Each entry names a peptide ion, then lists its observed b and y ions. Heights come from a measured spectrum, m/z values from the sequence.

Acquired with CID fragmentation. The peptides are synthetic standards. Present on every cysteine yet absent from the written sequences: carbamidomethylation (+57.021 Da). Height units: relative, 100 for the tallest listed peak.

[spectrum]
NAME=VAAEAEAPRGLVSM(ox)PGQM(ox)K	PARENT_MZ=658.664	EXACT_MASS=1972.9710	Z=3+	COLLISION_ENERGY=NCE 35
m/z (Th)	I(rel) [%]	assignment
242.15	2	b3
371.19	4	b4
405.68	3	y7++
442.23	4	b5
455.21	1	y8++
533.29	4	b11++
571.27	5	b6
576.28	16	y5
582.82	8	b12++
626.34	4	b13++
642.31	5	b7
666.84	10	y12++
699.86	11	b14++
702.36	24	y13++
723.32	2	y6
766.88	45	y14++
802.40	59	y15++
810.35	7	y7
840.92	1	b17++
866.92	31	y16++
902.44	100	y17++
909.42	2	y8
914.44	2	b18++
937.96	16	y18++
1065.57	2	b11
1164.64	2	b12

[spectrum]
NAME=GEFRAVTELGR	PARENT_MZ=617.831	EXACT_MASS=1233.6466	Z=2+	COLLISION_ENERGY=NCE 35
m/z (Th)	I(rel) [%]	assignment
345.22	11	y3
451.26	1	y8++
474.27	2	y4
490.24	2	b4
502.26	2	b9++
524.80	100	y9++
575.31	5	y5
660.35	2	b6
674.38	4	y6
745.42	9	y7
890.44	11	b8
1003.52	3	b9
1060.54	3	b10

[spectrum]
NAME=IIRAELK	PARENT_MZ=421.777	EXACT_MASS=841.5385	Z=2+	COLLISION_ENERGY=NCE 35
m/z (Th)	I(rel) [%]	assignment
147.11	8	y1
227.18	1	b2
260.20	58	y2
365.23	2	y6++
383.28	2	b3
454.31	2	b4
460.28	1	y4
583.36	100	b5
616.38	10	y5
696.44	28	b6
729.46	1	y6

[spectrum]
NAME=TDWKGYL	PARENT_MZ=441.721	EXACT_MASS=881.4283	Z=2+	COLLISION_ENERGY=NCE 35
m/z (Th)	I(rel) [%]	assignment
132.10	4	y1
217.08	38	b2
295.17	3	y2
352.19	1	y3
376.17	3	b6++
391.20	3	y6++
403.16	3	b3
480.28	7	y4
531.26	1	b4
588.28	2	b5
666.36	100	y5
751.34	23	b6
781.39	6	y6

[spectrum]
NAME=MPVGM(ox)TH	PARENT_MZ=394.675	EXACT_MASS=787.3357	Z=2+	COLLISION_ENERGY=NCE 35
m/z (Th)	I(rel) [%]	assignment
156.08	3	y1
229.10	7	b2
280.63	10	y5++
328.17	18	b3
329.15	100	y6++
385.19	11	b4
461.18	22	y4
560.25	32	y5
633.27	2	b6
657.30	53	y6

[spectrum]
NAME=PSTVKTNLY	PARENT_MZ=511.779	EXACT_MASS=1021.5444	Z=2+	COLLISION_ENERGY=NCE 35
m/z (Th)	I(rel) [%]	assignment
182.08	52	y1
185.09	27	b2
286.14	12	b3
295.17	20	y2
319.68	2	y5++
369.21	5	y6++
385.21	58	b4
409.21	5	y3
419.74	2	y7++
421.24	75	b8++
614.35	8	b6
638.35	52	y5
728.39	22	b7
737.42	43	y6
838.47	95	y7
841.48	100	b8
925.50	40	y8

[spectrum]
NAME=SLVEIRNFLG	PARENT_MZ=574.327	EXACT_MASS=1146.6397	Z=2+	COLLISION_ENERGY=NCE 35
m/z (Th)	I(rel) [%]	assignment
189.12	5	y2
201.12	4	b2
300.19	4	b3
336.19	2	y3
406.73	1	b7++
424.73	1	y7++
429.23	5	b4
450.23	3	y4
474.27	12	y8++
480.27	25	b8++
530.81	11	y9++
536.81	100	b9++
542.32	16	b5
606.34	8	y5
698.42	6	b6
719.42	9	y6
812.46	3	b7
848.46	15	y7
947.53	12	y8
959.53	30	b8

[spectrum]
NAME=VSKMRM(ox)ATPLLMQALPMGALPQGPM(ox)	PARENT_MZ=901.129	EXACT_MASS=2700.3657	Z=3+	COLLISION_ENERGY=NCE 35
m/z (Th)	I(rel) [%]	assignment
263.11	4	y2
320.13	6	y3
461.24	2	b8++
509.76	2	b9++
545.24	31	y5
566.30	4	b10++
622.85	5	b11++
658.32	5	y6
688.37	9	b12++
729.36	2	y7
752.40	10	b13++
786.38	3	y8
787.91	31	b14++
820.42	3	b7
844.46	68	b15++
892.98	2	b16++
917.42	2	y9
921.46	4	b8
958.50	4	b17++
987.01	3	b18++
1014.47	37	y10
1022.53	12	b19++
1079.07	100	b20++
1127.56	7	y11
1128.57	5	y21++
1191.63	39	b22++
1194.09	3	y22++
1198.60	3	y12
1220.14	30	b23++
1326.65	5	y13
1457.69	2	y14
1780.92	1	y17

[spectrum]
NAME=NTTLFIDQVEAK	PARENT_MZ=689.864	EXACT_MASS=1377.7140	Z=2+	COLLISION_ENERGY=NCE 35
m/z (Th)	I(rel) [%]	assignment
216.10	8	b2
218.15	5	y2
317.15	5	b3
345.18	1	y6++
347.19	9	y3
430.23	10	b4
446.26	11	y4
475.25	7	y8++
531.80	5	y9++
574.32	20	y5
577.30	24	b5
582.32	14	y10++
632.84	8	y11++
802.43	49	y7
805.41	10	b7
933.47	7	b8
949.50	100	y8
1032.54	9	b9
1062.58	25	y9
1161.58	11	b10
1163.63	27	y10
1232.62	8	b11